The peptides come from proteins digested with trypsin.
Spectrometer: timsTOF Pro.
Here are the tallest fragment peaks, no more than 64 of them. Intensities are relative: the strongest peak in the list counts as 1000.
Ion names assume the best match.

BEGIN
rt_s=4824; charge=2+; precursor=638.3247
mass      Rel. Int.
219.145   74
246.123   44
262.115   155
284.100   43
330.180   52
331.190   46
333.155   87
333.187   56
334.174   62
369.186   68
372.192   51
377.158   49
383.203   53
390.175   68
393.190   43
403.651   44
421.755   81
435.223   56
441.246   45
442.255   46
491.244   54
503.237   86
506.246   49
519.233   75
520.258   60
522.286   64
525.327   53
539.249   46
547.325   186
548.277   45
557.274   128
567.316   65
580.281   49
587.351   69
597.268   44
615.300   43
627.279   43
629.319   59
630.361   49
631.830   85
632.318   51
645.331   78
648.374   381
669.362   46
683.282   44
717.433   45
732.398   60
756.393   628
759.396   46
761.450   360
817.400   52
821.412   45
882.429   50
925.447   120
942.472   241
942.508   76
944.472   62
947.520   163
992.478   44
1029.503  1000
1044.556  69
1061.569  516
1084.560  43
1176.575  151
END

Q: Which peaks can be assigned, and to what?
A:
  441.246 y3 +FFK
  669.362 y5 +ID
  756.393 y6 +S
  942.472 y7 +W
  1029.503 y8 +S
  1176.575 y9 +F
  334.174 b3 +VFS
  520.258 b4 +W
  539.249 y4-17
  925.447 y7-17
  506.246 y8-18(2+)
  580.281 y9-17(2+)
  219.145 a2
  629.319 parent-18(2+)

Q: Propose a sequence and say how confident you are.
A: VFSWSIDFFK - near certain

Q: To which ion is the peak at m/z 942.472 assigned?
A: Ion: y7. m/z: 942.472. Corresponds to the last 7 residues (WSIDFFK), charge 1+.

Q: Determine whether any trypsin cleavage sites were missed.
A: None were missed.

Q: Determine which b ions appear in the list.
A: b3 and b4.